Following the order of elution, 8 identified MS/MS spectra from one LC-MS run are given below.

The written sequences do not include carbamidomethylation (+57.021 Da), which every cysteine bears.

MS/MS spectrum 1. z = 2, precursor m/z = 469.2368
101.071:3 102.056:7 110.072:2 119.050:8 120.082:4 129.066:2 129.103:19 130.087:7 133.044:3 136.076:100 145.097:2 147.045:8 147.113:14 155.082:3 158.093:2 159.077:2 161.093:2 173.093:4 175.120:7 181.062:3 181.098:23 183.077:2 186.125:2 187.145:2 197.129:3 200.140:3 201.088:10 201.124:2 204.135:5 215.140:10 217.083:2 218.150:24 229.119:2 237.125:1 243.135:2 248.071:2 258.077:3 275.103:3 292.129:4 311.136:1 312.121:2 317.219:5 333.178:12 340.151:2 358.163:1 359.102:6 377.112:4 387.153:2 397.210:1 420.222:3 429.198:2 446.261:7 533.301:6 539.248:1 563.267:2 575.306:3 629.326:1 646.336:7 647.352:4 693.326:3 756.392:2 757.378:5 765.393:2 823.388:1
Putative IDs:
1) YQAEIDAK (confident, 99%)
Assignments: 147.113: y1, 218.150: y2, 333.178: y3, 446.261: y4, 575.306: y5, 646.336: y6, 292.129: b2, 129.103: y1-H2O, 130.087: y1-NH3, 200.140: y2-H2O, 201.124: y2-NH3, 756.392: y7-H2O, 757.378: y7-NH3, 275.103: b2-NH3, 173.093: internal AE-CO, 183.077: internal AE-H2O, 201.088: internal AE, 215.140: internal EI-CO, 229.119: internal ID, 243.135: internal EI, 340.151: internal EID-H2O, 358.163: internal EID, 429.198: internal AEID, 101.071: imm(Q), 102.056: imm(E), 136.076: imm(Y)

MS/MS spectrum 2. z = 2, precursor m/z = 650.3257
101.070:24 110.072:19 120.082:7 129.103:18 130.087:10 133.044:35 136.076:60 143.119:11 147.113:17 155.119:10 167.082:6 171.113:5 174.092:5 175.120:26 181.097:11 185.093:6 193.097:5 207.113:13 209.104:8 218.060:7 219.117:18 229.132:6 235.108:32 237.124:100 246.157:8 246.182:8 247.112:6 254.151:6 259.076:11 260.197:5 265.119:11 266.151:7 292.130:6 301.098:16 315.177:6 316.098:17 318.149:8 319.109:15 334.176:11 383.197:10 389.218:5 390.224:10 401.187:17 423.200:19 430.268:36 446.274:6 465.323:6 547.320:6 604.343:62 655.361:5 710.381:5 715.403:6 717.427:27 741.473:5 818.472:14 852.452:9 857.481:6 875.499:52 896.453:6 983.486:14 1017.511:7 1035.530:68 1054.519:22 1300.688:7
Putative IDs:
1) TYCGTIGTSIAR (confident, 99%)
Assignments: 175.120: y1, 246.157: y2, 446.274: y4, 547.320: y5, 604.343: y6, 717.427: y7, 818.472: y8, 875.499: y9, 1035.530: y10, 265.119: b2, 229.132: y2-NH3, 857.481: y9-H2O, 1017.511: y10-H2O, 247.112: b2-H2O, 237.124: a2, 143.119: internal IG-CO, 171.113: internal IG, 218.060: internal CG, 301.098: internal CGT-H2O, 319.109: internal CGT, 133.044: imm(C(cam)), 136.076: imm(Y)
Likely interfering peptide: YAVIHAVDPSVK (2+, m/z 649.86): 147.113: y1, 235.108: b2, 246.182: y2, 334.176: b3, 430.268: y4, 655.361: b6, 715.403: y7

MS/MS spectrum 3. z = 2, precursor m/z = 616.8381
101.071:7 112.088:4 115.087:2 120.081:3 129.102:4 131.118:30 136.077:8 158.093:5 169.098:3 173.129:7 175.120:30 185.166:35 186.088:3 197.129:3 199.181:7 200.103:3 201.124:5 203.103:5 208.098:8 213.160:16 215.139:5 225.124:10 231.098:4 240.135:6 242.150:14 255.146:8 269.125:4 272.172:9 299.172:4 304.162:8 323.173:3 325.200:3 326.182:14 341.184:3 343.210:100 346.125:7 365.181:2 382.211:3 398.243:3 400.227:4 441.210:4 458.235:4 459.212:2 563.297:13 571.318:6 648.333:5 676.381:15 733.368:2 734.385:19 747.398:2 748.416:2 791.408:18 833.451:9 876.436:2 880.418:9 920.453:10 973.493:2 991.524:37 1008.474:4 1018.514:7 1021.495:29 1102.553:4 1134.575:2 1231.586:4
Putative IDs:
1) LQGTVYLDPAR (confident, 99%)
Assignments: 175.120: y1, 343.210: y3, 458.235: y4, 571.318: y5, 734.385: y6, 833.451: y7, 991.524: y9, 242.150: b2, 299.172: b3, 158.093: y1-NH3, 325.200: y3-H2O, 326.182: y3-NH3, 441.210: y4-NH3, 1102.553: y10-NH3, 225.124: b2-NH3, 382.211: b4-H2O, 169.098: internal PA, 173.129: internal TV-CO, 186.088: internal QG, 201.124: internal TV, 101.071: imm(Q), 112.088: imm(R-NH3), 136.077: imm(Y)

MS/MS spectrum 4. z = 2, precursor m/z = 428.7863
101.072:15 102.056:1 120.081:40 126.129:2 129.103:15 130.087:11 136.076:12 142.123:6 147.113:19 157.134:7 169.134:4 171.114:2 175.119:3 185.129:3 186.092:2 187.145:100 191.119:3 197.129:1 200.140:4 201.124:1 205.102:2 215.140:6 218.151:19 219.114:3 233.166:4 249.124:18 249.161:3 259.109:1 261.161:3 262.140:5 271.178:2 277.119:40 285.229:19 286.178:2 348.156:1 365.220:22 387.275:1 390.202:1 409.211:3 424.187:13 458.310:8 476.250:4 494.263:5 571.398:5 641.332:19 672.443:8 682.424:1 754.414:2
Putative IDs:
1) ALTLAVLR (probable, 90%)
Assignments: 175.119: y1, 387.275: y3, 458.310: y4, 571.398: y5, 672.443: y6, 185.129: b2, 286.178: b3, 271.178: y2-NH3, 157.134: a2
Likely interfering peptide: TLFEFAK (2+, m/z 428.24): 147.113: y1, 215.140: b2, 218.151: y2, 365.220: y3, 494.263: y4, 641.332: y5, 754.414: y6

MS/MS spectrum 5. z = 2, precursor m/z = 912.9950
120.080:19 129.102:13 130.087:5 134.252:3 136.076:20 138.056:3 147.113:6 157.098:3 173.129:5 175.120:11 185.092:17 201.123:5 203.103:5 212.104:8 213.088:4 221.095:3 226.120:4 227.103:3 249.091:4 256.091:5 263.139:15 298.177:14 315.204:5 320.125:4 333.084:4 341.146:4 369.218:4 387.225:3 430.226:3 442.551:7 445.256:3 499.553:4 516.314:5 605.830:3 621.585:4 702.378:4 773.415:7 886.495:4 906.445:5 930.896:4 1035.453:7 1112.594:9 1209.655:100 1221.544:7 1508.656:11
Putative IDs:
1) TTLAQTPPELAADIVER (confident, 99%)
Assignments: 175.120: y1, 516.314: y4, 702.378: y6, 773.415: y7, 886.495: y8, 1112.594: y10, 1209.655: y11, 203.103: b2, 387.225: b4, 185.092: b2-H2O, 298.177: b3-H2O, 369.218: b4-H2O, 227.103: internal PE

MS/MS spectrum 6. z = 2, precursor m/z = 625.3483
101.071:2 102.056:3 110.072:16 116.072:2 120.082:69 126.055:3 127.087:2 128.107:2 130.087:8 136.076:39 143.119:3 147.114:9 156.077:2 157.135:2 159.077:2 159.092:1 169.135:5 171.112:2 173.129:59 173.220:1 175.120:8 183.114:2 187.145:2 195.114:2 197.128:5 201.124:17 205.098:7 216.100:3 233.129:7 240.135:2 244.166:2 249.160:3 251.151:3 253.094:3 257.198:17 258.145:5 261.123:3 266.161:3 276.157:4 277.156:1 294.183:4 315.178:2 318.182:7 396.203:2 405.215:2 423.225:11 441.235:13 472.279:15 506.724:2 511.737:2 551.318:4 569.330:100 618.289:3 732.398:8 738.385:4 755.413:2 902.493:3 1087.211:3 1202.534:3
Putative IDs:
1) SLFGLYPPVEK (confident, 99%)
Assignments: 147.114: y1, 276.157: y2, 472.279: y4, 569.330: y5, 732.398: y6, 902.493: y8, 201.124: b2, 405.215: b4, 130.087: y1-NH3, 258.145: y2-H2O, 551.318: y5-H2O, 183.114: b2-H2O, 173.129: a2, 143.119: internal GL-CO, 169.135: internal PV-CO, 171.112: internal GL, 195.114: internal PP, 197.128: internal PV, 205.098: internal FG, 233.129: internal YP-CO, 249.160: internal LY-CO, 261.123: internal YP, 277.156: internal LY, 294.183: internal PPV, 318.182: internal LFG, 423.225: internal PPVE, 102.056: imm(E), 120.082: imm(F), 136.076: imm(Y)

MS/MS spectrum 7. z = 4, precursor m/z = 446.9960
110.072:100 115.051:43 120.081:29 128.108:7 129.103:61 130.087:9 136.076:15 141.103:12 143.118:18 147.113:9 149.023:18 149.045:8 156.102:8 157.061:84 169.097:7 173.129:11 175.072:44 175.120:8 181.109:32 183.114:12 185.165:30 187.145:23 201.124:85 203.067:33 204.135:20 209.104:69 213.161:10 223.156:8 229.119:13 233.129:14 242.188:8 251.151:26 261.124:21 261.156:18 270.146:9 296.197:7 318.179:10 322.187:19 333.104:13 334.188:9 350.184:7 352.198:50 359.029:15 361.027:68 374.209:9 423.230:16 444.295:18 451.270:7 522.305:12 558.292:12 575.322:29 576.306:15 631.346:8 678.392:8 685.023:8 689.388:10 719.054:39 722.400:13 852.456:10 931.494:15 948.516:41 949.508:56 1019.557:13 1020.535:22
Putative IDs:
1) SDIVTLHAPYIKENGK (probable, 90%)
Assignments: 147.113: y1, 204.135: y2, 318.179: y3, 575.322: y5, 948.516: y8, 1019.557: y9, 203.067: b2, 129.103: y1-H2O, 130.087: y1-NH3, 558.292: y5-NH3, 931.494: y8-NH3, 175.072: a2, 322.187: internal LHA, 334.188: internal TLH-H2O, 352.198: internal TLH, 374.209: internal PYI, 451.270: internal VTLH, 631.346: internal PYIKE, 110.072: imm(H), 136.076: imm(Y)

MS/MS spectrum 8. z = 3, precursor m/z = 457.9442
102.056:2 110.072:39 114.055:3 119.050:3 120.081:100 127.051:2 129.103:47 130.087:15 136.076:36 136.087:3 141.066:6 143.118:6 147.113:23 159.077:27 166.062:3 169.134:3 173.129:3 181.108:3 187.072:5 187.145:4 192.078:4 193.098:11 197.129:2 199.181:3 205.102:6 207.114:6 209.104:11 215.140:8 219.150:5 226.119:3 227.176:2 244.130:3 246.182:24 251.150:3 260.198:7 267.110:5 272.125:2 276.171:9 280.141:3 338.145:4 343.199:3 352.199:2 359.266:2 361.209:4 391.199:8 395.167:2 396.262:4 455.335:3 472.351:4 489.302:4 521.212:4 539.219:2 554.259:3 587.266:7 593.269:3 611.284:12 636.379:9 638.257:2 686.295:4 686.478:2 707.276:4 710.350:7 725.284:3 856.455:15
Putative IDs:
1) KIDDDVTILVLK (probable, 90%)
Assignments: 147.113: y1, 260.198: y2, 359.266: y3, 472.351: y4, 686.478: y6, 587.266: b5, 129.103: y1-H2O, 130.087: y1-NH3

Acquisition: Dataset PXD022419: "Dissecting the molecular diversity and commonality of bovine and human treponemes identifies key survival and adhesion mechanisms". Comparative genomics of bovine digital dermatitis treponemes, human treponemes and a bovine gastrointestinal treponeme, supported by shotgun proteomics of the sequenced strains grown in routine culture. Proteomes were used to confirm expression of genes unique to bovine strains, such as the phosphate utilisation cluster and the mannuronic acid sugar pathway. Experimental condition: organism: Treponema sp. T19; material: cell pellet. Proteins were digested with trypsin. Spectra were acquired on Q Exactive.